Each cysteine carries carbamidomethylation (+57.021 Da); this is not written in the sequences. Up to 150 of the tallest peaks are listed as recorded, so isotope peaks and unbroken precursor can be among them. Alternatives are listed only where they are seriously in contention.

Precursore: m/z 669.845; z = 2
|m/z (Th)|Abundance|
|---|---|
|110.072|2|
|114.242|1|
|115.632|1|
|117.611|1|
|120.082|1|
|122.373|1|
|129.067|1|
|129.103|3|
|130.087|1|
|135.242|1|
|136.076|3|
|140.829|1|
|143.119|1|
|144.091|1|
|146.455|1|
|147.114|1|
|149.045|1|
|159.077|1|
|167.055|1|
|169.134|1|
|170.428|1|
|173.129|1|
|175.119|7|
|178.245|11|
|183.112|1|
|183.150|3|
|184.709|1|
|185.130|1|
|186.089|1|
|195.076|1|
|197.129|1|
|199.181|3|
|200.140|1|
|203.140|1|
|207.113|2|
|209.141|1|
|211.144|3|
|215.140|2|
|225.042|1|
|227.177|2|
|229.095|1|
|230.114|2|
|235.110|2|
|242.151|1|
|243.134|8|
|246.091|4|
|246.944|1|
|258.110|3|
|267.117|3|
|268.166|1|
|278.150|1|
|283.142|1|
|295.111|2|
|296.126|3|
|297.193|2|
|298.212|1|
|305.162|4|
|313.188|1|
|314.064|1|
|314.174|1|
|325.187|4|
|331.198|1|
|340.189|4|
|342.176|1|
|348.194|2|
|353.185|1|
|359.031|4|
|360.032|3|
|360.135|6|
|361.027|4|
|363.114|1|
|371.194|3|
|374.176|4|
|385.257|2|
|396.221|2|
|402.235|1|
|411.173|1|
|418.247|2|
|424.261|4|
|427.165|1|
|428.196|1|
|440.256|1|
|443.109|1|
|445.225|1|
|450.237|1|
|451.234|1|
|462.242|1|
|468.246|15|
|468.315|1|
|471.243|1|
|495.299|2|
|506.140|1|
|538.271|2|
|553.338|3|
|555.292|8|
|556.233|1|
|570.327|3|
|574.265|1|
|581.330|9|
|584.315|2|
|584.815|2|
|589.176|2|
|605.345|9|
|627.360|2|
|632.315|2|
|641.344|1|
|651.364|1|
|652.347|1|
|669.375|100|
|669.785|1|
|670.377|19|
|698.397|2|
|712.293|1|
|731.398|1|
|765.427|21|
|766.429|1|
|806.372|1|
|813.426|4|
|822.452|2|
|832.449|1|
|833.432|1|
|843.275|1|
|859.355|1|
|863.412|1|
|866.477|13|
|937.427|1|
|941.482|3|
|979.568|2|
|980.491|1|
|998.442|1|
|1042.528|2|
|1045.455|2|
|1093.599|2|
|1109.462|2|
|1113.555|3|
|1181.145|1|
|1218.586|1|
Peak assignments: 175.119: y1 +R | 555.292: y5 | 765.427: y7 +PI | 866.477: y8 +T | 979.568: y9 +I | 1093.599: y10 +N | 246.091: b2 +MN | 360.135: b3 +N | 574.265: b5 +IT | 538.271: y5-NH3 | 342.176: internal NNI | 766.429: y7 iso1
Likeliest peptide: MNNITPIPPGER (confidence 0.99)
Formula: C57H95N17O18S
Explained intensity: 16%
Backbone bonds with an ion: 6 of 11
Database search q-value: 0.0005
Protein match: Cytosine permease (codB, A0AAC9MTG5)
Protein's organism: Neomoorella thermoacetica
Residues the ladder does not order: M1-N2, P6-I7, P8-E11

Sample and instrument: Organism(s): Moorella thermoacetica ATCC 39073. The protease here was trypsin. Instrument and fragmentation method: Orbitrap Fusion Lumos, HCD.